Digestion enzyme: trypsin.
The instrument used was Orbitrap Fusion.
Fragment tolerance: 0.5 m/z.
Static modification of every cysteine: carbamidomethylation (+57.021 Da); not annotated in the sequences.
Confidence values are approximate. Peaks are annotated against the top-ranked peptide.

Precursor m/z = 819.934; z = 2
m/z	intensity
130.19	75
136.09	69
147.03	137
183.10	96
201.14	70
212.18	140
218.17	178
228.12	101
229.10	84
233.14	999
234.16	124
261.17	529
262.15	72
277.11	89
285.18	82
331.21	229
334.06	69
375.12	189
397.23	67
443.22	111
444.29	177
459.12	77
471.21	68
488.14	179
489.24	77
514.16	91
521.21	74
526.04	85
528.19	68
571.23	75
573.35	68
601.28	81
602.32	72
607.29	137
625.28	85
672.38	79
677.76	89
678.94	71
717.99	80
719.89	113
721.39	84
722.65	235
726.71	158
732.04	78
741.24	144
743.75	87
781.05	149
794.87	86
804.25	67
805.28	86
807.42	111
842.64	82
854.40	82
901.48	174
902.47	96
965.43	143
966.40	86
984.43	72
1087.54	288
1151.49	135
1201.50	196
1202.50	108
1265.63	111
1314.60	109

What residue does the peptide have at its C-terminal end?
Lysine (K)

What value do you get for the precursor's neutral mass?
The m/z less the proton mass (1.00728), all multiplied by 2, is 1637.853 Da.

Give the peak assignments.
y1: 147.03
y2: 218.17
y3: 331.21
y4: 444.29
y5: 607.29
y6: 721.39
y8: 965.43
y10: 1151.49
y11: 1265.63
b2: 261.17
b4: 488.14
y1-NH3: 130.19
y2-NH3: 201.14
b4-NH3: 471.21
b5-NH3: 528.19
b7-NH3: 804.25
a2: 233.14
immonium Y: 136.09
b4 iso1: 489.24
y8 iso1: 966.40

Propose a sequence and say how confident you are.
FILNGEM(+15.99)PNYLLAK, near certain, 99%